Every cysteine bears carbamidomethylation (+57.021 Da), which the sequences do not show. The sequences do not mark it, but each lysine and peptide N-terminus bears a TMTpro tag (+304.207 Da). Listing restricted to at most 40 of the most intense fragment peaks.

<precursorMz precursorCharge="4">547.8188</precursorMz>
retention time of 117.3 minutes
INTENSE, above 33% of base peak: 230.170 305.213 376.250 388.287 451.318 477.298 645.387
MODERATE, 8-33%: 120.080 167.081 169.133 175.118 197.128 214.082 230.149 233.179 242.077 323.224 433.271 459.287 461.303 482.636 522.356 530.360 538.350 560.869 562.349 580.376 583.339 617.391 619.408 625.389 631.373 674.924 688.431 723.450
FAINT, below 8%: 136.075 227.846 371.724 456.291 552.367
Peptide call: ATPAPVEKS(ph)PAK, high
Intensity explained: 66%; Source protein: Histone H1.5 (H1-5, P16401); Taxon: Homo sapiens; Measured neutral mass: 2187.246 Da; Cleavage: one end was not made by the enzyme
Peak labels:
y1+ +K	451.318
y2+ +A	522.356
y3+ +P	619.408
b1+ +A	376.250
b2+ +T	477.298
b4+ +PA	645.387
y4-H3PO4+	688.431
y5-H3PO4++	560.869
y6-H3PO4++	625.389
y7-H3PO4++	674.924
y8-H3PO4++	723.450
b2-H2O+	459.287
a4+	617.391
internal PV-CO	169.133
internal PV	197.128
internal EK	562.349
tag ion	305.213

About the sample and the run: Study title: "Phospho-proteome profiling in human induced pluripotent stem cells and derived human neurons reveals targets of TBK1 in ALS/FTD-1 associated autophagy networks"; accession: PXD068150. The sample is from Homo sapiens. Recorded for this sample: method: TMTpro 18-plex, Orbitrap HCD MS2. The proteins underwent trypsin digestion. The peptide ions were fragmented by HCD.